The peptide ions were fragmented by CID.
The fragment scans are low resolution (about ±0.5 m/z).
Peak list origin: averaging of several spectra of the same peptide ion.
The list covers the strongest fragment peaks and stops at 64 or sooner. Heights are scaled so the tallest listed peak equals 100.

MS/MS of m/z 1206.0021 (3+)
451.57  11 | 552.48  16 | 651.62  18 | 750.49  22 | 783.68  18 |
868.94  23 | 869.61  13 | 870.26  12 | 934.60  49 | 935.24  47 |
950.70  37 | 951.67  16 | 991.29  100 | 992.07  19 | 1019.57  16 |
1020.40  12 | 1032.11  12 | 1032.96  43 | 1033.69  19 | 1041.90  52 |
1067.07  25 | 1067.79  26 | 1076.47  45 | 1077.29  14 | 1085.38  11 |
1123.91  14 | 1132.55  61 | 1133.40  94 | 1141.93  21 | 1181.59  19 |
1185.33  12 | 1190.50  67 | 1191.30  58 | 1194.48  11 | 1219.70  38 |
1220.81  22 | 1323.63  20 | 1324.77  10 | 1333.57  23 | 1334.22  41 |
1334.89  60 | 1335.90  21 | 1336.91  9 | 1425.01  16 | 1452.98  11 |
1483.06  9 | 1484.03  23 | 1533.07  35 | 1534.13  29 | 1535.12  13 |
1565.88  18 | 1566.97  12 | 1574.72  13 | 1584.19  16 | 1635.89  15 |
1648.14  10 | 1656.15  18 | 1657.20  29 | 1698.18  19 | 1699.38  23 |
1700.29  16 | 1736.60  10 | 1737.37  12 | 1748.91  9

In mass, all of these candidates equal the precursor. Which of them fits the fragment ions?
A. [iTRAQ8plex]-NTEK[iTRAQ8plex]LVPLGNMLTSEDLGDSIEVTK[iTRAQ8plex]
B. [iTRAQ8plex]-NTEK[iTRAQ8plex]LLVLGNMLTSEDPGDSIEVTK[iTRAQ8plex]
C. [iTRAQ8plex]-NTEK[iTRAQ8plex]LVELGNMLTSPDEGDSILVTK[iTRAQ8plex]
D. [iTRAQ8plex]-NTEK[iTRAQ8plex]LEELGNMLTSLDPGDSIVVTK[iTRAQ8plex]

[iTRAQ8plex]-NTEK[iTRAQ8plex]LEELGNMLTSLDPGDSIVVTK[iTRAQ8plex], choice D. Matched b and y ions: 8 for A, 8 for B, 7 for C and 26 for D.

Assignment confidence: 99%
Explained peaks:
m/z 451.57: y1
m/z 552.48: y2
m/z 651.62: y3
m/z 750.49: y4
m/z 950.70: y6
m/z 1219.70: y9
m/z 1334.89: y10
m/z 1635.89: y13
m/z 1748.91: y14
m/z 1323.63: b6
m/z 1452.98: b7
m/z 1565.88: b8
m/z 783.68: b8^2+
m/z 868.94: b10^2+
m/z 934.60: b11^2+
m/z 991.29: b12^2+
m/z 1041.90: b13^2+
m/z 1085.38: b14^2+
m/z 1141.93: b15^2+
m/z 1333.57: b19^2+
m/z 1533.07: b23^2+
m/z 1032.96: y23^3+ or b13-18^2+
m/z 951.67: y6 13C
m/z 1220.81: y9 13C
m/z 1324.77: b6 13C
m/z 1335.90: y10 13C
m/z 1566.97: b8 13C